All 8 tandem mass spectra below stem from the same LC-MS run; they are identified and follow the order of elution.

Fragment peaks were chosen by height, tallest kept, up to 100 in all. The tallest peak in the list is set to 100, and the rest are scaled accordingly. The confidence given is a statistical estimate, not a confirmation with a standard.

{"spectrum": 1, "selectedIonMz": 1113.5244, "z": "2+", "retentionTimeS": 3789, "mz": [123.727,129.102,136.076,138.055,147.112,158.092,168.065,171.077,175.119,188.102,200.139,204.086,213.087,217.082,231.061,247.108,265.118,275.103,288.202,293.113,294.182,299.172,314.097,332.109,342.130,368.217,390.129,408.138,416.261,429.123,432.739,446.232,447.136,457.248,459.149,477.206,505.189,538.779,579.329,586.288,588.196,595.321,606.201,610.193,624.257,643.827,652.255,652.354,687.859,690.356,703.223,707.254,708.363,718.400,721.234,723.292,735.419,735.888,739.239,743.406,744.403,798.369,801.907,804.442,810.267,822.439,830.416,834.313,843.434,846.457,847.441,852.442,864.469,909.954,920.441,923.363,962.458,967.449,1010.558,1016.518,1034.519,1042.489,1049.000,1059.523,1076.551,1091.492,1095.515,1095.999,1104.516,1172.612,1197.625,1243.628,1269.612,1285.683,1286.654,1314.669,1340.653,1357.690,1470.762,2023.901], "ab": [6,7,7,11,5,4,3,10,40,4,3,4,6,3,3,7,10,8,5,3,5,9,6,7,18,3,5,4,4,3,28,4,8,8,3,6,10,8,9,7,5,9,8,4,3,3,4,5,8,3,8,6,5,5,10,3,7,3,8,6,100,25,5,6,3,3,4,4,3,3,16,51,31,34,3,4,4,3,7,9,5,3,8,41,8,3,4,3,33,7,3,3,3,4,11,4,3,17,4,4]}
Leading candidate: EYDDTDIANLPDERYQIR
Conf.: 99%
Competing matches: none found
Molecular formula: C95H144N26O36
Error: +4.8 ppm
Explained intensity: 67%
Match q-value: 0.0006
Protein: Cytoplasmic filament protein A (cfpA, Q73PF7)
Protein positions: 372-389
Measured neutral mass: 2225.034 Da
Annotated peaks: Y immonium (136.076) | y1-NH3 (158.092) | y1 (175.119) | PD internal (213.087) | DT internal (217.082) | DD internal (231.061) | a2 (265.118) | b2-H2O (275.103) | y2 (288.202) | b2 (293.113) | IAN internal (299.172) | DDT-H2O internal (314.097) | DDT internal (332.109) | PDE internal (342.130) | b3-H2O (390.129) | b3 (408.138) | y3 (416.261) | DDTD internal (447.136) | y4 (579.329) | y9++ (595.321) | b5-H2O (606.201) | y10-NH3++ (643.827) | y11++ (687.859) | y5-NH3 (718.400) | b6-H2O (721.234) | y5 (735.419) | y12-NH3++ (735.888) | b6 (739.239) | y12++ (744.403) | y13++ (801.907) | b7-H2O (834.313) | y14-H2O++ (843.434) | y6-H2O (846.457) | y6-NH3 (847.441) | y14++ (852.442) | y6 (864.469) | y15++ (909.954) | b8 (923.363) | y7-NH3 (962.458) | y17++ (1049.000) | y8-NH3 (1059.523) | y8 (1076.551) | precursor-H2O++ (1104.516) | y9-NH3 (1172.612) | y10-H2O (1285.683) | y10-NH3 (1286.654) | y11-NH3 (1357.690) | y12-NH3 (1470.762)

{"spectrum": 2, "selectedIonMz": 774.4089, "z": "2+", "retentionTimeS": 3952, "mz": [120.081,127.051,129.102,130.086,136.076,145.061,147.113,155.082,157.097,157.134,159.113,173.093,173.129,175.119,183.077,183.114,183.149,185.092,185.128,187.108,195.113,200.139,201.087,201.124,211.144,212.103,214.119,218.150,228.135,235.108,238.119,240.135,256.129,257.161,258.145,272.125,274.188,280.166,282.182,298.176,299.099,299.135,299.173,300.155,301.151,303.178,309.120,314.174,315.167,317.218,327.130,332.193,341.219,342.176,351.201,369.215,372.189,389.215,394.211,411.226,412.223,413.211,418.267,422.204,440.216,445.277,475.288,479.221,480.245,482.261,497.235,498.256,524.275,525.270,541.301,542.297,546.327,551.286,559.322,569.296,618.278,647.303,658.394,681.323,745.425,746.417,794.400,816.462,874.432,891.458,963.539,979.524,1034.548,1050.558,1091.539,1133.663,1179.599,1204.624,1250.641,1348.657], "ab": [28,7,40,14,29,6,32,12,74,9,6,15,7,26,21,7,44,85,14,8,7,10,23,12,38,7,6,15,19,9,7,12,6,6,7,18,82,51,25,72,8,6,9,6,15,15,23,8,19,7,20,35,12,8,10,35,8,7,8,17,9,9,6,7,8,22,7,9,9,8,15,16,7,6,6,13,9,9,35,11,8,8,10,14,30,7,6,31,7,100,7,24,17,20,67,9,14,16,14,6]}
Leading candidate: SPLAEAYASVNLNAK
Conf.: 99%
Competing matches: none found
Molecular formula: C68H110N18O23
Error: +2.7 ppm
Explained intensity: 63%
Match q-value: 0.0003
Protein: Uncharacterized protein (TDE_0467, Q73QH6)
Protein positions: 83-97
Measured neutral mass: 1546.803 Da
Annotated peaks: y1-H2O (129.102) | y1-NH3 (130.086) | Y immonium (136.076) | y1 (147.113) | a2 (157.097) | LA-CO internal (157.134) | SV-CO internal (159.113) | AE-CO internal (173.093) | AE-H2O internal (183.077) | PL-CO internal (183.149) | b2 (185.092) | LA internal (185.128) | SV internal (187.108) | y2-H2O (200.139) | AE internal (201.087) | y2-NH3 (201.124) | PL internal (211.144) | VN internal (214.119) | y2 (218.150) | NL internal (228.135) | AY internal (235.108) | ASV-H2O internal (240.135) | ASV internal (258.145) | AEA internal (272.125) | b3-H2O (280.166) | PLA internal (282.182) | b3 (298.176) | LNA internal (299.173) | SVN internal (301.151) | LAE internal (314.174) | y3-NH3 (315.167) | y3 (332.193) | a4 (341.219) | NLN internal (342.176) | b4-H2O (351.201) | b4 (369.215) | ASVN internal (372.189) | PLAE internal (411.226) | y4 (445.277) | b5-H2O (480.245) | PLAEA internal (482.261) | b5 (498.256) | a6 (541.301) | y5-NH3 (542.297) | b6-H2O (551.286) | y5 (559.322) | b6 (569.296) | y6 (658.394) | y7 (745.425) | y8 (816.462) | y9 (979.524) | y10 (1050.558) | y11 (1179.599) | y12 (1250.641)

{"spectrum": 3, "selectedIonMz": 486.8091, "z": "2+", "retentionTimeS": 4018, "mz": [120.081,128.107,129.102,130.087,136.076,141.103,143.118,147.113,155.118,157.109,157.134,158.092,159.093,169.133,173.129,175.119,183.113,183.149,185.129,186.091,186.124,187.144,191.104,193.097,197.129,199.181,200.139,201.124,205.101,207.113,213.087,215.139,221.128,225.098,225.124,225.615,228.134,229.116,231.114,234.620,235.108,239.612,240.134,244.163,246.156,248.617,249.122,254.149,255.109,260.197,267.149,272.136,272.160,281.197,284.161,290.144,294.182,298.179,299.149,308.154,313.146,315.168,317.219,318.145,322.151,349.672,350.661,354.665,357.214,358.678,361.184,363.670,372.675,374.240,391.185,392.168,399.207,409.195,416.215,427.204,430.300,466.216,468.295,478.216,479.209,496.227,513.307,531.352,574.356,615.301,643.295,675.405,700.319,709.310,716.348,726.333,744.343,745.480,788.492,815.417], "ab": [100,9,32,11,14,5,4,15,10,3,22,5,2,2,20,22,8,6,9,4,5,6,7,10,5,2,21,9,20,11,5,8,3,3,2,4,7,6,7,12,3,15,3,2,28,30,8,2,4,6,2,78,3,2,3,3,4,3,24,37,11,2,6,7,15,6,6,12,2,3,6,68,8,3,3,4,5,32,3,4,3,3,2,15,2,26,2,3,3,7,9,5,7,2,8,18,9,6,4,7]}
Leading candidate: NITLTIGIK
Conf.: 90%
Competing matches: none found
Molecular formula: C44H81N11O13
Error: +2.2 ppm
Explained intensity: 10%
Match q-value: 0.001
Protein: Peptidase, M16 family (TDE_1865, Q73LJ7)
Protein positions: 348-356
Measured neutral mass: 971.604 Da
Annotated peaks: y1-H2O (129.102) | y1-NH3 (130.087) | y1 (147.113) | a2 (200.139) | b2 (228.134) | y2 (260.197) | y3 (317.219) | y4 (430.300) | y5 (531.352) | y7 (745.480)

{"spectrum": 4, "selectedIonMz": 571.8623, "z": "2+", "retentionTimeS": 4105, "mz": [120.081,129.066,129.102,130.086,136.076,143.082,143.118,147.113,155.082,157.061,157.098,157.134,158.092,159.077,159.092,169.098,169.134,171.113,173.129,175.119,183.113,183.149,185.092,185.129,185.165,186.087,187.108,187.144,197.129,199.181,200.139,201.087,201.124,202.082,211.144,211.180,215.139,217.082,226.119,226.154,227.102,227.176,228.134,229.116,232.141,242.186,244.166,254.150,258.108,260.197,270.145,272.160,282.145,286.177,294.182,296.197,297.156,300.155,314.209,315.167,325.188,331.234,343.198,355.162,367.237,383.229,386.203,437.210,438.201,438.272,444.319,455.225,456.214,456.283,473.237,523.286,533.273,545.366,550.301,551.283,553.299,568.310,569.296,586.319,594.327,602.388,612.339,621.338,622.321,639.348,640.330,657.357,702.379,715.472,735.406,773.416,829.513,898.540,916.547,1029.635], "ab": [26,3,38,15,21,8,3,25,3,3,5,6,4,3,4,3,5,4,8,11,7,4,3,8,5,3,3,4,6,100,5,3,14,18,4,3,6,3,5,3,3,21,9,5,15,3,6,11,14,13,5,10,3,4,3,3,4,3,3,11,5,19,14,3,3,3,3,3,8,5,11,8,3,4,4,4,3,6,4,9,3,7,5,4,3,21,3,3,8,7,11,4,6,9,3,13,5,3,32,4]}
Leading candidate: IISNLGTLALK
Conf.: 99%
Competing matches: none found
Molecular formula: C52H95N13O15
Error: +2.6 ppm
Explained intensity: 47%
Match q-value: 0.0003
Protein: TPR domain protein (TDE_0213, Q73R78)
Protein positions: 337-347
Measured neutral mass: 1141.710 Da
Annotated peaks: y1-H2O (129.102) | y1-NH3 (130.086) | y1 (147.113) | a2 (199.181) | b2 (227.176) | y2-H2O (242.186) | LGT-H2O internal (254.150) | y2 (260.197) | LGT internal (272.160) | TLA internal (286.177) | b3-H2O (296.197) | ISN-H2O internal (297.156) | b3 (314.209) | ISN internal (315.167) | y3 (331.234) | GTLA internal (343.198) | NLGT internal (386.203) | y4 (444.319) | y5 (545.366) | y6 (602.388) | y7 (715.472) | y8 (829.513) | y9-H2O (898.540) | y9 (916.547) | y10 (1029.635)

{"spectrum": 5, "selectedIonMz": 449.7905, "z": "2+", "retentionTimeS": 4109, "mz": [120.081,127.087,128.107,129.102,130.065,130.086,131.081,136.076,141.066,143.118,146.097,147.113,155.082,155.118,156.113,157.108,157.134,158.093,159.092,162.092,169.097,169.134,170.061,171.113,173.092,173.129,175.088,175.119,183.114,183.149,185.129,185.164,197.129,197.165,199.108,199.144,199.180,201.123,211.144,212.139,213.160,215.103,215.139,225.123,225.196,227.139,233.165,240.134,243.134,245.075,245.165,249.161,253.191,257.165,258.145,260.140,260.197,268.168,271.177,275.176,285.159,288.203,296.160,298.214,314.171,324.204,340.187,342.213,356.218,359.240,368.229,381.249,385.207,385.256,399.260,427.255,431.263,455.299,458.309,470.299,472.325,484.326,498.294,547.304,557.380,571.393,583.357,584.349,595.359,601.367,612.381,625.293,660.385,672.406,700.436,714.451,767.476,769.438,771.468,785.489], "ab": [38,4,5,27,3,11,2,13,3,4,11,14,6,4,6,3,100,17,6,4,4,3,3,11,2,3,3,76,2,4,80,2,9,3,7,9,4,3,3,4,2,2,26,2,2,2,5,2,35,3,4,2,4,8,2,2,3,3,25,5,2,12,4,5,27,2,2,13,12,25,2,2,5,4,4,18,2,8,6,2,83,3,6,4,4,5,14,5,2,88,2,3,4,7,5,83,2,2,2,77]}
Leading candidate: IAIELAIR
Conf.: 99%
Competing matches: none found
Molecular formula: C41H75N11O11
Error: +1.9 ppm
Explained intensity: 69%
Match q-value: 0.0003
Protein: Methyltransferase domain-containing protein (TDE_2499, Q73JT6)
Protein positions: 62-69
Measured neutral mass: 897.566 Da
Annotated peaks: y1-H2O (157.108) | a2 (157.134) | y1-NH3 (158.093) | y1 (175.119) | b2 (185.129) | IE-CO internal (215.139) | IE-H2O internal (225.123) | IE internal (243.134) | y2-NH3 (271.177) | y2 (288.203) | AIE-H2O internal (296.160) | b3 (298.214) | AIE internal (314.171) | y3-NH3 (342.213) | IEL internal (356.218) | y3 (359.240) | a4 (399.260) | b4 (427.255) | y4-NH3 (455.299) | y4 (472.325) | y5-H2O (583.357) | y5 (601.367) | y6 (714.451) | y7-H2O (767.476) | y7 (785.489)

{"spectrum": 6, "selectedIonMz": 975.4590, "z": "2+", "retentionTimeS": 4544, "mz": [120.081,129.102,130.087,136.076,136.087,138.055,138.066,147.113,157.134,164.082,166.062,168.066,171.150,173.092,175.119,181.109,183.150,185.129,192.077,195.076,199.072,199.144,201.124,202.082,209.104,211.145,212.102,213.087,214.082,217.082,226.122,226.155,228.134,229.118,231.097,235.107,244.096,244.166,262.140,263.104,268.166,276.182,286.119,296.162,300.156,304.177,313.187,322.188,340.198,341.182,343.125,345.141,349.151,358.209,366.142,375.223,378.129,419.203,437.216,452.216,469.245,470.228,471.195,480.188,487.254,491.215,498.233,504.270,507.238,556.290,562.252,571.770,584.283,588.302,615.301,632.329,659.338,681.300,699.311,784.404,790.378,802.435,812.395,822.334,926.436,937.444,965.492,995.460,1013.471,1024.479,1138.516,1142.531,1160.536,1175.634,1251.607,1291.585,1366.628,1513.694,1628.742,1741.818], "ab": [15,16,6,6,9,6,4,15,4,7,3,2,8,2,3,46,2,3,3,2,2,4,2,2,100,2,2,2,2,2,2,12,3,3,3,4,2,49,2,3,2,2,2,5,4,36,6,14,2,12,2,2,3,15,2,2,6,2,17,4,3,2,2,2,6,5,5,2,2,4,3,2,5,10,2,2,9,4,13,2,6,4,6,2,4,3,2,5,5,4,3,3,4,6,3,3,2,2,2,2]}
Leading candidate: HAIDFDLNSFMATENPK
Conf.: 99%
Competing matches: none found
Molecular formula: C86H128N22O28S
Error: +2.3 ppm
Explained intensity: 81%
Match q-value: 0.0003
Protein: Uncharacterized protein (TDE_1327, Q73N29)
Protein positions: 198-214
Measured neutral mass: 1948.903 Da
Annotated peaks: F immonium (120.081) | y1-H2O (129.102) | y1-NH3 (130.087) | y1 (147.113) | AI-CO internal (157.134) | AT internal (173.092) | a2 (181.109) | AI internal (185.129) | ID-CO internal (201.124) | NS internal (202.082) | b2 (209.104) | NP internal (212.102) | TE-H2O internal (213.087) | y2-H2O (226.155) | LN internal (228.134) | ID internal (229.118) | TE internal (231.097) | SF internal (235.107) | EN internal (244.096) | y2 (244.166) | DF internal (263.104) | AID internal (300.156) | b3-H2O (304.177) | b3 (322.188) | y3-H2O (340.198) | y3-NH3 (341.182) | TEN internal (345.141) | NSF internal (349.151) | y3 (358.209) | DFD internal (378.129) | b4-H2O (419.203) | b4 (437.216) | y4-H2O (469.245) | y4-NH3 (470.228) | NSFM internal (480.188) | y4 (487.254) | IDFD internal (491.215) | b9-H2O++ (498.233) | b9++ (507.238) | a5 (556.290) | b10-H2O++ (571.770) | b5 (584.283) | y5 (588.302) | y6 (659.338) | b6-H2O (681.300) | b6 (699.311) | a7 (784.404) | y7 (790.378) | b7 (812.395) | b8 (926.436) | y8 (937.444) | b9-H2O (995.460) | b9 (1013.471) | y9 (1024.479) | y10 (1138.516) | b10-H2O (1142.531) | b10 (1160.536) | y11 (1251.607) | b11 (1291.585) | y12 (1366.628) | y13 (1513.694) | y14 (1628.742) | y15 (1741.818)
Probably co-isolated: VVSGSETDPLYGLQELDK (2+), giving b2 (199.144) | y2 (262.140) | y3 (375.223) | y4 (504.270) | y5 (632.329) | y7 (802.435) | y8 (965.492) | y10 (1175.634)

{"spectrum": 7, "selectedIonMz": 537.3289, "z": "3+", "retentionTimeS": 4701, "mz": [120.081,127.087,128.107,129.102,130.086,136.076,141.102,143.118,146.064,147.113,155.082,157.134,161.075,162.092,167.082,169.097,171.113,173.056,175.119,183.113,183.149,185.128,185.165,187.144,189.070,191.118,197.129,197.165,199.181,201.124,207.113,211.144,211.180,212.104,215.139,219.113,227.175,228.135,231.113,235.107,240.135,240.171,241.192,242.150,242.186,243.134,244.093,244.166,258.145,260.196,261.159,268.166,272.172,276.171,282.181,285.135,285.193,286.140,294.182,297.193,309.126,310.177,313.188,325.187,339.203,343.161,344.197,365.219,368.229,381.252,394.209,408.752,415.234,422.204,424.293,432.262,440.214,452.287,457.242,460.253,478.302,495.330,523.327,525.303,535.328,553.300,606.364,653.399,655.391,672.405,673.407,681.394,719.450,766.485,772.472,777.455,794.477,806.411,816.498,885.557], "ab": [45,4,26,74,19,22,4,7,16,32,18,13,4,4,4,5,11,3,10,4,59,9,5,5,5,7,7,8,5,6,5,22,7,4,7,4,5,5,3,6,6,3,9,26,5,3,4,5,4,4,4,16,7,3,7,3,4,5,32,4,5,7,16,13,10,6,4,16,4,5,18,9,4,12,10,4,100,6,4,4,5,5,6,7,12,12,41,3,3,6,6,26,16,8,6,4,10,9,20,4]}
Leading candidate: KIPGLGDIPIAGLAFK
Conf.: 99%
Competing matches: none found
Molecular formula: C77H128N18O19
Error: +2.8 ppm
Explained intensity: 55%
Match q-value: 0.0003
Protein: Conserved domain protein (TDE_1556, Q73MF2)
Protein positions: 338-353
Measured neutral mass: 1608.965 Da
Annotated peaks: F immonium (120.081) | y1-H2O (129.102) | y1-NH3 (130.086) | y1 (147.113) | y3++ (183.113) | GLG internal (228.135) | IAG internal (242.150) | b2 (242.186) | y5++ (268.166) | y2-H2O (276.171) | PIA internal (282.181) | LGD internal (286.140) | y2 (294.182) | AGLA internal (313.188) | PGLG internal (325.187) | PIAG internal (339.203) | GLGD internal (343.161) | y3 (365.219) | IPGL internal (381.252) | y8++ (408.752) | PGLGD internal (440.214) | PIAGL internal (452.287) | y4 (478.302) | PIAGLA internal (523.327) | y5 (535.328) | PGLGDI internal (553.300) | y6 (606.364) | a7 (653.399) | b7 (681.394) | y7 (719.450) | a8 (766.485) | b8-NH3 (777.455) | b8 (794.477) | y8 (816.498)

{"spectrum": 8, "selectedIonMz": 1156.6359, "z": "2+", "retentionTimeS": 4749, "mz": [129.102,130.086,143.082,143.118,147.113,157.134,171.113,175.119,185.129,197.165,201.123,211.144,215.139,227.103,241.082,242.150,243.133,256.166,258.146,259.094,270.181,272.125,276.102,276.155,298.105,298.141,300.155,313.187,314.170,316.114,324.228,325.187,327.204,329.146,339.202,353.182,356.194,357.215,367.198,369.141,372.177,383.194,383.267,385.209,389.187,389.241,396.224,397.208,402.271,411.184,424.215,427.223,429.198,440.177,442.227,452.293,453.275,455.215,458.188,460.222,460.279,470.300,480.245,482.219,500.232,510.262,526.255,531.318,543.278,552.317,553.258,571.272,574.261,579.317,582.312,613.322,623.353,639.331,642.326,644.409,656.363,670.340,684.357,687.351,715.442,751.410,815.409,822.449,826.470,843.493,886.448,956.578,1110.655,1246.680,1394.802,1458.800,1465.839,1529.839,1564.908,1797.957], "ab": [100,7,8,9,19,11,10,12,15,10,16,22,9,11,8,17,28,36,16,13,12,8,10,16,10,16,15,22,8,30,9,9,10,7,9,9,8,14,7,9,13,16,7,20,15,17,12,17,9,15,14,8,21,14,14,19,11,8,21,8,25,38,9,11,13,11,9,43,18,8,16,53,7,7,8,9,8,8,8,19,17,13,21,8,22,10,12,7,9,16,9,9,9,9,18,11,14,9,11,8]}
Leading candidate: AAIEEGIVAGGGLAM(ox)IQAIAALEK
Conf.: 98%
Competing matches: none found
Molecular formula: C101H174N26O33S
Error: +5.0 ppm
Explained intensity: 52%
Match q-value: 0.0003
Protein: Chaperonin GroEL (groEL, Q73NH7)
Protein positions: 404-427
Measured neutral mass: 2311.257 Da
Annotated peaks: y1-H2O (129.102) | y1-NH3 (130.086) | b2 (143.082) | y1 (147.113) | GLA internal (242.150) | b3 (256.166) | y2-H2O (258.146) | GIV internal (270.181) | y2 (276.155) | EEG-H2O internal (298.105) | EGI internal (300.155) | IQA internal (313.187) | AIE internal (314.170) | EEG internal (316.114) | AIAA internal (327.204) | a4 (357.215) | b4-H2O (367.198) | IEE internal (372.177) | b4 (385.209) | M(ox)IQ internal (389.187) | y3 (389.241) | IEEG internal (429.198) | AM(ox)IQ internal (460.222) | y4 (460.279) | y5 (531.318) | a6 (543.278) | b6-H2O (553.258) | b6 (571.272) | a7 (656.363) | b7 (684.357) | y7 (715.442) | y8-NH3 (826.470) | y8 (843.493) | y9 (956.578) | y11-CH4SO (1110.655) | y15-CH4SO (1394.802) | y15 (1458.800) | y16-CH4SO (1465.839) | y16 (1529.839) | y17-CH4SO (1564.908)

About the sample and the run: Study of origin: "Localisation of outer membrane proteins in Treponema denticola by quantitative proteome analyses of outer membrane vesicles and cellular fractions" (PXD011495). Sample species: Treponema denticola ATCC 35405. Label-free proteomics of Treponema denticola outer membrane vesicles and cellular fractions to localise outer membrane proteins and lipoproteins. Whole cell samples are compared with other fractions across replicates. SDS-PAGE for 6 min, in-gel trypsin digestion, Orbitrap (Q Exactive) LC-MS/MS, label-free quantification with MaxQuant. Sample details: strain: ATCC 35405. Digestion protease: trypsin. The instrument in this experiment was Q Exactive; ions were fragmented by HCD.